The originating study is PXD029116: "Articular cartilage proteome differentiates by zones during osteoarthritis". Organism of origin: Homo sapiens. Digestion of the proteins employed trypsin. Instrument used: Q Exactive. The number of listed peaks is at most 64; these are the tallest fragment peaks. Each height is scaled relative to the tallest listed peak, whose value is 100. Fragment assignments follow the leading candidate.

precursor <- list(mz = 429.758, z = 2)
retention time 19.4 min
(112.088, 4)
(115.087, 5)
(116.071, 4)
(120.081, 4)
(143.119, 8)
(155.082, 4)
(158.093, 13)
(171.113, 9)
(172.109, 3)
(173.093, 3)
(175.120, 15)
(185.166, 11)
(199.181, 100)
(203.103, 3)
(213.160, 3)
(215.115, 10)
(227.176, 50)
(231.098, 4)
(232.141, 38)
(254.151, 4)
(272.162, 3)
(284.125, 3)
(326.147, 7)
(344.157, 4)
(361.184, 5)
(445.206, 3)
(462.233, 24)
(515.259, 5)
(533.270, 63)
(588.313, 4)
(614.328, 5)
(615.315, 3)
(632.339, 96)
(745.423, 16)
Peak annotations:
- y1 +R, 175.120
- y2 +G, 232.141
- y3 +E, 361.184
- y4 +T, 462.233
- y5 +A, 533.270
- y6 +V, 632.339
- y7 +L, 745.423
- b2 +LL, 227.176
- y1-NH3, 158.093
- y2-NH3, 215.115
- y3-NH3, 344.157
- y4-NH3, 445.206
- y5-H2O, 515.259
- y6-H2O, 614.328
- y6-NH3, 615.315
- a2, 199.181
- int(VA-CO), 143.119
- int(AT-H2O), 155.082
- int(VA), 171.113
- int(AT), 173.093
- int(LV-CO), 185.166
- int(TE-CO), 203.103
- int(LV), 213.160
- int(TE), 231.098
- int(VAT-H2O), 254.151
- int(VAT), 272.162
- imm. R-NH3, 112.088
Peptide matches:
1. LLVATEGR [almost certain]
Mods: none
Monoisotopic mass: 857.4971 Da
Matched intensity: 94%
Bonds covered: 7 of 7
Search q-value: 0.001
Species: Homo sapiens
Neutral mass: 857.501 Da
Specificity: one end was not made by the enzyme